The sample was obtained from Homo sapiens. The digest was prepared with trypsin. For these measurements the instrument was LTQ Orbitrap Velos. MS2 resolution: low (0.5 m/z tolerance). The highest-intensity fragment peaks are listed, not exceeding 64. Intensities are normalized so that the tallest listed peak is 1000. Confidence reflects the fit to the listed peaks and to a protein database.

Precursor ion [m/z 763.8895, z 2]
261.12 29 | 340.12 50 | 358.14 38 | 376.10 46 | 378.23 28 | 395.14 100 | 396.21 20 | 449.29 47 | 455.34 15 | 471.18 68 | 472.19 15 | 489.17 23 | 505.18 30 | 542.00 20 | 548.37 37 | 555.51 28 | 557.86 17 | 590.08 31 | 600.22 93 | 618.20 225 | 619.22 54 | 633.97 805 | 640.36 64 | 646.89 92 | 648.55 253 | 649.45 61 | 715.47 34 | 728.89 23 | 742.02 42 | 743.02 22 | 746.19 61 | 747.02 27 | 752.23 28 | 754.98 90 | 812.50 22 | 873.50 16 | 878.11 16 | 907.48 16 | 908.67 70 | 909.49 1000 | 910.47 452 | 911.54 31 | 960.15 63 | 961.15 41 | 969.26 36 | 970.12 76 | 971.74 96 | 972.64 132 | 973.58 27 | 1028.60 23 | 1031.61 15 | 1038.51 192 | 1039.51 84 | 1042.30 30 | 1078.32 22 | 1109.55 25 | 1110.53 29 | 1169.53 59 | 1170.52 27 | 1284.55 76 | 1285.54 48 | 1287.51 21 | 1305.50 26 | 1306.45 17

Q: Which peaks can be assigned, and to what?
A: 378.23 -> y4; 449.29 -> y5; 548.37 -> y6; 812.50 -> y8; 909.49 -> y9; 1038.51 -> y10; 1169.53 -> y11; 1284.55 -> y12; 358.14 -> b3; 489.17 -> b4; 618.20 -> b5; 1078.32 -> b9; 1305.50 -> b12; 633.97 -> y12-H2O 2+; 340.12 -> b3-H2O; 471.18 -> b4-H2O; 600.22 -> b5-H2O; 1287.51 -> b12-H2O; 754.98 -> parent-H2O 2+; 472.19 -> b4-H2O isotope; 619.22 -> b5 isotope; 910.47 -> y9 isotope; 1039.51 -> y10 isotope; 1170.52 -> y11 isotope; 1285.54 -> y12 isotope; 1306.45 -> b12 isotope

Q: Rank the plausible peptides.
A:
  ELDMEPYTVAGVAK[Label:2H(4)], high, 99%

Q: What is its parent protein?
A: Ubiquitin carboxyl-terminal hydrolase 9X (USP9X, Q93008), residues 1821 to 1834.

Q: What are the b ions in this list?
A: b3, b4, b5, b9 and b12.

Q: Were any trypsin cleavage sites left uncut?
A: Zero missed sites.